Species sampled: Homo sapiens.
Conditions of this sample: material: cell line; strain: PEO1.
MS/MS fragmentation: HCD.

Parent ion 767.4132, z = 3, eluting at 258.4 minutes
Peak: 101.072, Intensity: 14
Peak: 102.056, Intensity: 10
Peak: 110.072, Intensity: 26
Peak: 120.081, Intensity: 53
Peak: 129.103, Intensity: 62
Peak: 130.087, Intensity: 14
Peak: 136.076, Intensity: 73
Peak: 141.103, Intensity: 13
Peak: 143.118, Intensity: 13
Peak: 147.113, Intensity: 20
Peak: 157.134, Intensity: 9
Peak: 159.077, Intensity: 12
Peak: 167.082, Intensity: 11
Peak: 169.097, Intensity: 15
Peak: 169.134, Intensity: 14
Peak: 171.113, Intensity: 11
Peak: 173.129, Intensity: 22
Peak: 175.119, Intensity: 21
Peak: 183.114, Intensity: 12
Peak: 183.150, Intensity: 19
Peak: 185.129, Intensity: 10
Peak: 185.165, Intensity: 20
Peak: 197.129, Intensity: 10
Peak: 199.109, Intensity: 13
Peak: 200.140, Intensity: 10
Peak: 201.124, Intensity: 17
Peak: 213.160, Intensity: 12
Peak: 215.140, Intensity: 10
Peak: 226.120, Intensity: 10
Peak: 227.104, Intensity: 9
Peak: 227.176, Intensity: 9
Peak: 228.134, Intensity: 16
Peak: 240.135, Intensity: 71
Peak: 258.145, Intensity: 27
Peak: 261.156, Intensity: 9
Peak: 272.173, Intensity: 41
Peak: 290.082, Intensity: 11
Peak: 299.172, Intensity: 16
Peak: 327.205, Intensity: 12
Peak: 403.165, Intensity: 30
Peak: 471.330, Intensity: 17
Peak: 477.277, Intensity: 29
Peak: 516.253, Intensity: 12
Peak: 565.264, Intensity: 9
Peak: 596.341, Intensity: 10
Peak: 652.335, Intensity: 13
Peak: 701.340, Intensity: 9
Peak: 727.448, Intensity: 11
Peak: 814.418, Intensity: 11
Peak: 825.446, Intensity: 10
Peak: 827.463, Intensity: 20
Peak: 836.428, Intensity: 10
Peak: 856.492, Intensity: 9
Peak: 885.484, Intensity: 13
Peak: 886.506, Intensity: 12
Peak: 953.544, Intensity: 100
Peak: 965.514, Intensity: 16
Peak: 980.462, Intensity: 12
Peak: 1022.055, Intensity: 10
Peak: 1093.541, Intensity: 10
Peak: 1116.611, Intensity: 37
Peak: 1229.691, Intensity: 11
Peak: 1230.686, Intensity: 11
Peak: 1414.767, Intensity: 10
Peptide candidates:
1. GTVLC(+57.02)ELINALYPEGQAPVKK (99%)
Modified residues: carbamidomethylation on C5; Elemental formula: C103H170N26O31S; Protein match: Transgelin-2 (TAGLN2, P37802); Taxon: Homo sapiens; Precursor neutral mass: 2299.218 Da; Order not fixed by the main ion series: G1-T2, C5-I8, N9-A10, G15-A17, P18-K20
Fragment assignments: 147.113 y1 | 471.330 y4 | 727.448 y7 | 856.492 y8 | 953.544 y9 | 477.277 y9(2+) | 1116.611 y10 | 1229.691 y11 | 1414.767 y13 | 965.514 y17(2+) | 1022.055 y18(2+) | 159.077 b2 | 258.145 b3 | 129.103 y1-H2O | 130.087 y1-NH3 | 327.205 y6-NH3(2+) | 240.135 b3-H2O | 141.103 int(AP-CO) | 157.134 int(AL-CO) | 169.097 int(AP) | 169.134 int(PV-CO) | 173.129 int(TV-CO) | 183.114 int(TV-H2O) | 185.129 int(AL) | 185.165 int(VL-CO) | 197.129 int(PV) | 199.109 int(PE-CO) | 200.140 int(IN-CO) | 201.124 int(TV) | 213.160 int(VL) | 227.104 int(PE) | 227.176 int(LI) | 228.134 int(IN) | 290.082 int(C(+57.02)E) | 299.172 int(INA) | 403.165 int(LC(+57.02)E) | 516.253 int(LC(+57.02)EL) | 101.072 Q immonium | 102.056 E immonium | 136.076 Y immonium | 1230.686 y11+i